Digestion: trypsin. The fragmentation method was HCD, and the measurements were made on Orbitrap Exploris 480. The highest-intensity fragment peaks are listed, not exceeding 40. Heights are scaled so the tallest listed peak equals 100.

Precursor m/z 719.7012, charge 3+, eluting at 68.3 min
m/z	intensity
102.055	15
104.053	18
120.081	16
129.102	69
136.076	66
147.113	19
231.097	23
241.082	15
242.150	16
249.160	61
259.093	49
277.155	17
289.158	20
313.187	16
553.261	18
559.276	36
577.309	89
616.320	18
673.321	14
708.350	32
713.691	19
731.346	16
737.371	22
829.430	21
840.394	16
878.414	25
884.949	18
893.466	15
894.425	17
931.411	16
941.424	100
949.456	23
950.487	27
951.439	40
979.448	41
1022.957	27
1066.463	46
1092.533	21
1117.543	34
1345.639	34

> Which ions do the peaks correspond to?
a1 (102.055); Imm-M (104.053); Imm-F (120.081); y1-H2O (129.102); y1 (147.113); a2 (231.097); b2-H2O (241.082); b2 (259.093); int(LQA) (313.187); b5-H2O (553.261); y10 2+ (559.276); y5 (616.320); y12 2+ (673.321); p-H2O 3+ (713.691); y6 (731.346); y13 2+ (737.371); y15 2+ (829.430); y7 (878.414); y16-NH3 2+ (884.949); y16 2+ (893.466); y8 (949.456); y10 (1117.543); y12 (1345.639)

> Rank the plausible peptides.
EELQAIKPMPAAFDHNFAK, near certain, 99%

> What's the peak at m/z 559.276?
m/z 559.276 is due to y10 2+, that is, the last 10 residues (PAAFDHNFAK), charge 2+.